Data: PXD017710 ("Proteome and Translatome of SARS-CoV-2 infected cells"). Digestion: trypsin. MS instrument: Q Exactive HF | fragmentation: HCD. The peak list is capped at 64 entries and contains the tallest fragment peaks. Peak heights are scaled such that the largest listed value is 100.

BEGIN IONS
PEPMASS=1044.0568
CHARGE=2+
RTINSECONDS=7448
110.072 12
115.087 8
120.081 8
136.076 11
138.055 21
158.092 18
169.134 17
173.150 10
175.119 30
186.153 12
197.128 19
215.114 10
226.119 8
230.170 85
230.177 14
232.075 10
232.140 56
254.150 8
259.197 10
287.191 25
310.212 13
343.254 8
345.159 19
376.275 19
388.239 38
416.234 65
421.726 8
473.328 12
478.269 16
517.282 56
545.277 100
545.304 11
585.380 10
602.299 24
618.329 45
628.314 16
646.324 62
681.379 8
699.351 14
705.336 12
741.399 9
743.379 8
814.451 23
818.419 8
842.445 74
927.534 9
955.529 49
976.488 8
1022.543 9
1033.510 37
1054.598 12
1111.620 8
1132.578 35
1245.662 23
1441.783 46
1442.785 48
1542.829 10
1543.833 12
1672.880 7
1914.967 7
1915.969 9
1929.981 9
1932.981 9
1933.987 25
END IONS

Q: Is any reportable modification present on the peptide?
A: Yes: a TMT 6/10/11-plex tag on the N-terminus and carbamidomethylation on C13.

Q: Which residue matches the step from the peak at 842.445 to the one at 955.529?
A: The difference is 113.084, which corresponds to leucine or isoleucine (L/I), residue mass 113.084.

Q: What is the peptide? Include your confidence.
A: [TMT6plex]-GEETPVIVGSALC[Carbamidomethyl]ALEGR
Confidence: 0.99

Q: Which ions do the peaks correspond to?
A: {"y1": 175.119, "y2": 232.140, "y5": 545.304, "y6": 705.336, "y7": 818.419, "y9": 976.488, "y10": 1033.510, "y11": 1132.578, "y12": 1245.662, "y14": 1441.783, "b1": 287.191, "b2": 416.234, "b3": 545.277, "b4": 646.324, "b5": 743.379, "b6": 842.445, "b7": 955.529, "b8": 1054.598, "b9": 1111.620, "y1-NH3": 158.092, "y2-NH3": 215.114, "b4-H2O": 628.314, "a1": 259.197, "a2": 388.239, "a3": 517.282, "a4": 618.329, "a6": 814.451, "a7": 927.534, "internal PV-CO": 169.134, "internal PV": 197.128, "internal C[Carbamidomethyl]A": 232.075, "internal PVI": 310.212, "internal ALC[Carbamidomethyl]": 345.159, "cleaved tag": 230.170, "y14 13C": 1442.785}